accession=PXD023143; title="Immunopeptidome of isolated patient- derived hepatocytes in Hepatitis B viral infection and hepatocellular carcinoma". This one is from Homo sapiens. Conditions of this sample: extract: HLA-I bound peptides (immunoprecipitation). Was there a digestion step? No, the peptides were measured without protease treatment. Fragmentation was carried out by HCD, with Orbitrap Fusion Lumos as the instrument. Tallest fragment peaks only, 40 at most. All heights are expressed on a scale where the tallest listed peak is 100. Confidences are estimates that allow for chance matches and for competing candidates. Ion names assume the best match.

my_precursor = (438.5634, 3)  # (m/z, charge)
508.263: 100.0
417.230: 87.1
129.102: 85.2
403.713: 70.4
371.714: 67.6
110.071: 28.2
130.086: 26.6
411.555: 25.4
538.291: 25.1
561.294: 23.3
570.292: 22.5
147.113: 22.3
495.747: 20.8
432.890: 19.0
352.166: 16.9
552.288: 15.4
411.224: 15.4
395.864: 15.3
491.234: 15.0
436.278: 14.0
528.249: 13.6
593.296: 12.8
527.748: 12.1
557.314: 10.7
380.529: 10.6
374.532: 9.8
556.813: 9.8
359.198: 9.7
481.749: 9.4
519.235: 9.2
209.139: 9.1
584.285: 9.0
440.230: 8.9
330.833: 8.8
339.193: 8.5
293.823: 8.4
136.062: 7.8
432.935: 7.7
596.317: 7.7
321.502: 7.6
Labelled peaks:
y1 +K: 147.113
y5 2+: 339.193
y6 2+ +E: 403.713
b4: 508.263
b8 2+: 527.748
b9 2+ +L: 584.285
y1-H2O: 129.102
y1-NH3: 130.086
y6-CH4SO 2+: 371.714
b4-NH3: 491.234
b8-NH3 2+: 519.235
a2: 209.139
p-CH4SO 3+: 417.230
p-NH3 3+: 432.890
imm(H): 110.071
b8 2+ 13C: 528.249
Call: HVRDERNM(ox)LK (0.90)
Elemental formula: C53H92N20O17S
Calculated monoisotopic mass: 1312.6670 Da
Mass error: +1.0 ppm
Intensity explained: 64%
From protein: Tryptophan 2,3-dioxygenase (TDO2, P48775)
Protein positions: 101-110
Protein's organism: Homo sapiens
Observed mass: 1312.668 Da
Residues the ladder does not order: H1-D4, R6-M8